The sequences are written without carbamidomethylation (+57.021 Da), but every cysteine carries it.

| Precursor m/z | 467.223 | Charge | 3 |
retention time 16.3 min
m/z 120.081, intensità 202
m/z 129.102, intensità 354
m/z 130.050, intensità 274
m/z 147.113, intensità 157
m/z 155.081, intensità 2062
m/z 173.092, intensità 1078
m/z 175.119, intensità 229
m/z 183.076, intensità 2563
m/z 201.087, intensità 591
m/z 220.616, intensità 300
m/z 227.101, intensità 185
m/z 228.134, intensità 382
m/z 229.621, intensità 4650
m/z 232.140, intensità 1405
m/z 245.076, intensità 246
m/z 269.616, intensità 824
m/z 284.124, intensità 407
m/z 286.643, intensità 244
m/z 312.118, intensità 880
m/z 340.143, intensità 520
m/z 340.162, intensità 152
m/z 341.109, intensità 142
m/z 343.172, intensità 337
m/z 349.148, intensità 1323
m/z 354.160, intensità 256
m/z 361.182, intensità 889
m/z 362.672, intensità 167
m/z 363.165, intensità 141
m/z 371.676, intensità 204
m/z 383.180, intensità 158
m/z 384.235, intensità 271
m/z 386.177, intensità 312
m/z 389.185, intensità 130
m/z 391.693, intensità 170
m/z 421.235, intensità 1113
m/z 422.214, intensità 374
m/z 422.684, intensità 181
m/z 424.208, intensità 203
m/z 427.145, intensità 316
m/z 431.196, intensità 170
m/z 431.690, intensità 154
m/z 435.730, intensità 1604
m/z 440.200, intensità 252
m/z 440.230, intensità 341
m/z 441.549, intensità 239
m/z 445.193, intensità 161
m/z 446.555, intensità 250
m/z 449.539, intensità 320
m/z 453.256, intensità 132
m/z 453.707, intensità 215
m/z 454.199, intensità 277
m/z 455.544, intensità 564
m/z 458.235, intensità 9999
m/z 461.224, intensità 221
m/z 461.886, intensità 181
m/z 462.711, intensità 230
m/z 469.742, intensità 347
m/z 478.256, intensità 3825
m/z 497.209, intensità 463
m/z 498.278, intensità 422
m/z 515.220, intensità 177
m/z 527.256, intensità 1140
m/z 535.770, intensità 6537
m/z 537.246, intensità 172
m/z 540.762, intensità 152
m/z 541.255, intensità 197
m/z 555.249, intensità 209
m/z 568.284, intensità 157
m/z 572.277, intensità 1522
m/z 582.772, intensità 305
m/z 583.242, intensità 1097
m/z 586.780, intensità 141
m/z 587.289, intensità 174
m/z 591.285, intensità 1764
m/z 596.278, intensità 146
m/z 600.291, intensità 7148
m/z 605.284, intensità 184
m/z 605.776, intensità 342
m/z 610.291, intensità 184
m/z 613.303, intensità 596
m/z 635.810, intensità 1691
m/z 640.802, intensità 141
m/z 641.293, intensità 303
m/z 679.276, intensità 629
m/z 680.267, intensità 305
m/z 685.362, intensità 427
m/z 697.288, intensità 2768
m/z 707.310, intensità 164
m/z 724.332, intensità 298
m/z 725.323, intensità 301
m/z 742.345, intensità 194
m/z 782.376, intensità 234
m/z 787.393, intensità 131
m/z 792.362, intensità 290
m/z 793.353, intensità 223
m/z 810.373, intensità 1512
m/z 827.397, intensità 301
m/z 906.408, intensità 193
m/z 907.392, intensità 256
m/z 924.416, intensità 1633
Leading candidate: EAEDNRLNPEGR, firm
Mods: none
Molecular formula: C55H90N20O23
Calculated monoisotopic mass: 1398.6488 Da
Matched intensity: 75%
Bond coverage: 11 of 11
Measured neutral mass: 1398.647 Da
Order not fixed by the main ion series: none
Fragment annotation: 175.119 (y1); 232.140 (y2); 361.182 (y3); 458.235 (y4); 229.621 (y4^2); 572.277 (y5); 286.643 (y5^2); 685.362 (y6); 421.235 (y7^2); 478.256 (y8^2); 535.770 (y9^2); 600.291 (y10^2); 635.810 (y11^2); 424.208 (y11^3); 201.087 (b2); 343.172 (y3-H2O); 220.616 (y4-H2O^2); 555.249 (y5-NH3); 469.742 (y8-NH3^2); 527.256 (y9-NH3^2); 591.285 (y10-H2O^2); 183.076 (b2-H2O); 312.118 (b3-H2O); 427.145 (b4-H2O); 697.288 (b6-H2O); 349.148 (b6-H2O^2); 810.373 (b7-H2O); 924.416 (b8-H2O); 462.711 (b8-H2O^2); 173.092 (a2); 461.224 (p-H2O^3); 227.101 (internal PE); 228.134 (internal LN); 245.076 (internal ED); 284.124 (internal PEG); 384.235 (internal NRL); 386.177 (internal DNR); 498.278 (internal NRLN); 515.220 (internal EDNR)

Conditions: Sample details: run type: standard. Fragmentation type: HCD. Sample: chemically synthesised peptides.